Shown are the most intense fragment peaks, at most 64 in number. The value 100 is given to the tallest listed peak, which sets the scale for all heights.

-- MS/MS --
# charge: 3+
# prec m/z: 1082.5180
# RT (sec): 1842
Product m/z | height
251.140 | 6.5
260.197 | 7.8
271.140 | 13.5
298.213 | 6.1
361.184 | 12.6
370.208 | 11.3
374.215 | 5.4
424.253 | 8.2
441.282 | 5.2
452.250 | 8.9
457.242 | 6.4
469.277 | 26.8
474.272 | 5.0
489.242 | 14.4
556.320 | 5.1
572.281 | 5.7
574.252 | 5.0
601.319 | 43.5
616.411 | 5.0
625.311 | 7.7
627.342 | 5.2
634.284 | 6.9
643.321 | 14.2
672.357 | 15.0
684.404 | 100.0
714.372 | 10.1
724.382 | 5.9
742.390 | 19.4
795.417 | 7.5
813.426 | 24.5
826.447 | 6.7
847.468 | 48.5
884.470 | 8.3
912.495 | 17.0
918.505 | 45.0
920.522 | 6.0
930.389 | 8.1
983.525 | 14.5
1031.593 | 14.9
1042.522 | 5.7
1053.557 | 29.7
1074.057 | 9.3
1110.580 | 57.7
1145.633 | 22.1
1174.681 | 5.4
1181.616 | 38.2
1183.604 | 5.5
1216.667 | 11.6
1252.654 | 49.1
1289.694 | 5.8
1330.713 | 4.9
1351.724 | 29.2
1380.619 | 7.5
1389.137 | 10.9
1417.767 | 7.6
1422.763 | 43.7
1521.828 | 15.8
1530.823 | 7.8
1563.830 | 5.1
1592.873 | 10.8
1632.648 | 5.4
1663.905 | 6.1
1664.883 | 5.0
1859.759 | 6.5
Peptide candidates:
1) VVVGNPPYSEGQESENDNNANLAYPLLDAR (0.90)
Molecular formula: C139H213N39O51; Mass error: +1.5 ppm; Share of listed intensity explained: 39%; From protein: Restriction/modification enzyme (MXAN_1808, Q1DBB9); Residues: 1026-1055; Taxon: Myxococcus xanthus; Precursor neutral mass: 3244.532 Da; Order not shown by the fragments: G4-N5, P6-Y8, S9-E10, G11-N18, P25-L26, D28-R30
Labelled peaks: 271.140 (VGN internal), 298.213 (b3), 361.184 (y3), 370.208 (VVGN internal), 441.282 (a5), 452.250 (b5-NH3), 457.242 (y4-NH3), 469.277 (b5), 474.272 (y4), 574.252 (PPYSE internal), 684.404 (y6), 714.372 (y13-NH3²⁺), 826.447 (b8), 847.468 (y7), 918.505 (y8), 1031.593 (y9), 1042.522 (b10), 1145.633 (y10), 1216.667 (y11), 1330.713 (y12), 1380.619 (y25-NH3²⁺), 1389.137 (y25²⁺)
Another precursor seems to contribute: WGVSAAAVAVAAGPAAAAAPVEEK, 2+, precursor 1082.57. Ions: 572.281 (b6), 601.319 (y5), 643.321 (b7), 672.357 (y6), 742.390 (b8), 813.426 (b9), 912.495 (b10), 1053.557 (y11), 1110.580 (y12), 1181.616 (y13), 1252.654 (y14), 1351.724 (y15), 1422.763 (y16), 1521.828 (y17), 1563.830 (b19), 1592.873 (y18), 1663.905 (y19)

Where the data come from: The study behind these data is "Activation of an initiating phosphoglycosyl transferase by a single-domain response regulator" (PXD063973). Sample from Myxococcus xanthus DK 1622. Conditions of this sample: strain: DK1622 background; material: cells. The enzyme used for digestion was trypsin. Spectra from Orbitrap Exploris 480, fragmentation method HCD.